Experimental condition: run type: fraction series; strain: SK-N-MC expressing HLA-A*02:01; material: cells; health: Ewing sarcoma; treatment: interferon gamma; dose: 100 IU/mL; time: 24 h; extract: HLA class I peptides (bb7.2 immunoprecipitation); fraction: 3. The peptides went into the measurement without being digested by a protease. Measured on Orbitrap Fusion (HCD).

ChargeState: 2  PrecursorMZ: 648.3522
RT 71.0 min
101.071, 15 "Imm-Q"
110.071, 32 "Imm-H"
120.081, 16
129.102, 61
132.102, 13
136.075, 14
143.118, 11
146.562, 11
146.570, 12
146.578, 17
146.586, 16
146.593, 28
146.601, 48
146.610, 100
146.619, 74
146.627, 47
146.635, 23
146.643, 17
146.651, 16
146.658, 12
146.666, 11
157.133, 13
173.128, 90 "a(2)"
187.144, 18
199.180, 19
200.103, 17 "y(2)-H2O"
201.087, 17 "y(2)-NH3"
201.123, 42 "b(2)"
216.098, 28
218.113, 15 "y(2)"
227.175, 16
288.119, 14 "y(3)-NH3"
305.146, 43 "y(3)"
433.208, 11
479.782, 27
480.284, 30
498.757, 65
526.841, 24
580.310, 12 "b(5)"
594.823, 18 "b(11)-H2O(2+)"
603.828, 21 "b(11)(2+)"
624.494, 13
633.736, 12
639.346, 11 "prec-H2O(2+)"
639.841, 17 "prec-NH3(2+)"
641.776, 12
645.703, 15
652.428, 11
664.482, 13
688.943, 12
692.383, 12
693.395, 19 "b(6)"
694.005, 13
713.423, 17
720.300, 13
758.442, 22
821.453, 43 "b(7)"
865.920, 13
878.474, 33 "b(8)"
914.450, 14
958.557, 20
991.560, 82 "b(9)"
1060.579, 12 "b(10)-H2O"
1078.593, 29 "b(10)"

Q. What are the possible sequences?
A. SLIEHLQGLSQA [near certain, 99%]